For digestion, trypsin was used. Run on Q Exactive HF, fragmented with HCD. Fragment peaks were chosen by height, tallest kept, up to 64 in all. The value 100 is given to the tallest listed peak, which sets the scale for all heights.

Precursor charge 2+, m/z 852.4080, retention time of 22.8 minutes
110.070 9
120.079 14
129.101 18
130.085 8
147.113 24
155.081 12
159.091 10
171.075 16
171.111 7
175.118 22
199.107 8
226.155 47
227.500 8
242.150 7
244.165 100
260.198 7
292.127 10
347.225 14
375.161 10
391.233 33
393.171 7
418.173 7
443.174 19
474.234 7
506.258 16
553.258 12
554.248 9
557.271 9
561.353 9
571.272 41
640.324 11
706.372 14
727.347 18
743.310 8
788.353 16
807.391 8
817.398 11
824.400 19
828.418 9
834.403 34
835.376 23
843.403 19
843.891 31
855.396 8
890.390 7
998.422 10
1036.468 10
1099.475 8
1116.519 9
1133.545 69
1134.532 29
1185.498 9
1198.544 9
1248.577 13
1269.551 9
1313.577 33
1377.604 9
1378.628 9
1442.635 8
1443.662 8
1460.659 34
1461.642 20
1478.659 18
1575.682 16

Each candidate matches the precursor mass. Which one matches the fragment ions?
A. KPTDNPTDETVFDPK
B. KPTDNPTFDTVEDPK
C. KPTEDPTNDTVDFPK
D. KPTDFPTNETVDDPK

C.

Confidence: secure
Peak labels:
- y1, 147.113
- y2, 244.165
- y3, 391.233
- y4, 506.258
- y6, 706.372
- y10, 1133.545
- y11, 1248.577
- y12, 1377.604
- y13, 1478.659
- y14 2+, 788.353
- b2, 226.155
- b5, 571.272
- b10, 1099.475
- b11, 1198.544
- b12, 1313.577
- b13, 1460.659
- y1-H2O, 129.101
- y1-NH3, 130.085
- y10-NH3, 1116.519
- y13-NH3, 1461.642
- b5-H2O, 553.258
- b5-NH3, 554.248
- b13-H2O, 1442.635
- precursor-H2O 2+, 843.403
- precursor-NH3 2+, 843.891
- PT-CO internal, 171.111
- PT internal, 199.107
- PTED internal, 443.174
- immonium F, 120.079